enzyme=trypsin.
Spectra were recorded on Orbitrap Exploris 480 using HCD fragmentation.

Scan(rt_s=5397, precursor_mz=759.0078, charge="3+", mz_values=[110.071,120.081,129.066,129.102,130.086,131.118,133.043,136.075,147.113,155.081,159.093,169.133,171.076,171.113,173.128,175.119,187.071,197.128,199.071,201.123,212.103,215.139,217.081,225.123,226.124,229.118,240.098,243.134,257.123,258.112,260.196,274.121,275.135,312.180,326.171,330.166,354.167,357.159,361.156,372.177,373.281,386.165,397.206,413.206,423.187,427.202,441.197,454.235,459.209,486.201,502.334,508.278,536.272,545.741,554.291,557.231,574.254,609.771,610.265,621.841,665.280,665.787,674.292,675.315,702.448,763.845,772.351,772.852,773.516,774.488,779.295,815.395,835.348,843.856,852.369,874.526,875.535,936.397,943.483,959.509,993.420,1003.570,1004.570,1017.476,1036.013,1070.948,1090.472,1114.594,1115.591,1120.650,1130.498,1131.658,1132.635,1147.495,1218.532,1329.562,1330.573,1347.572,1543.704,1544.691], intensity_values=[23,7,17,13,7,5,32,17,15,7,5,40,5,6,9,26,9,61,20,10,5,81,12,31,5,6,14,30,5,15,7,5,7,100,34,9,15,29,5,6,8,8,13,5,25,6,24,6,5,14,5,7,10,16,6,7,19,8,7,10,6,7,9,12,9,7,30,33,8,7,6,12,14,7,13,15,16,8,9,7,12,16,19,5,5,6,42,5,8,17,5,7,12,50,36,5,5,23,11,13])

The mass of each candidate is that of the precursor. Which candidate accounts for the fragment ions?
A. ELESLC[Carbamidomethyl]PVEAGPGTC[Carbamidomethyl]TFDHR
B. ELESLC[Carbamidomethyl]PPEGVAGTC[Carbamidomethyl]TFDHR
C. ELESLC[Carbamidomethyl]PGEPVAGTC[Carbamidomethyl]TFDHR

ELESLC[Carbamidomethyl]PVEAGPGTC[Carbamidomethyl]TFDHR, choice A.

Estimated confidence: 99%
Labelled peaks: 110.071 Imm-H; 120.081 Imm-F; 133.043 Imm-C(cam); 155.081 int(GP); 169.133 int(PV-CO); 173.128 int(SL-CO); 175.119 y1; 197.128 int(PV); 199.071 int(ES-H2O); 201.123 int(SL); 212.103 int(GPG); 215.139 a2; 217.081 int(ES); 225.123 b2-H2O; 229.118 int(VE); 243.134 b2; 274.121 int(LC[Carbamidomethyl]); 312.180 y2; 326.171 int(PVE); 330.166 int(LES); 354.167 b3-H2O; 357.159 int(C[Carbamidomethyl]PV); 361.156 int(SLC[Carbamidomethyl]); 372.177 b3; 397.206 int(PVEA); 427.202 y3; 441.197 b4-H2O; 459.209 b4; 486.201 int(C[Carbamidomethyl]PVE); 545.741 y9++; 574.254 y10++; 609.771 y11++; 665.280 y12-H2O++; 665.787 y12-H2O++ isotope; 674.292 y12++; 675.315 y5; 763.845 y14-NH3++; 772.351 y14++; 772.852 y14++ isotope; 835.348 y6; 843.856 y15-NH3++; 852.369 y15++; 936.397 y7; 993.420 y8; 1090.472 y9; 1147.495 y10; 1218.532 y11; 1329.562 y12-H2O; 1330.573 y12-H2O isotope; 1347.572 y12; 1543.704 y14
Looks chimeric with: AGEQQETASLELLK [z=2] - 129.066 b2; 147.113 y1; 260.196 y2; 373.281 y3; 386.165 b4; 874.526 y8; 1003.570 y9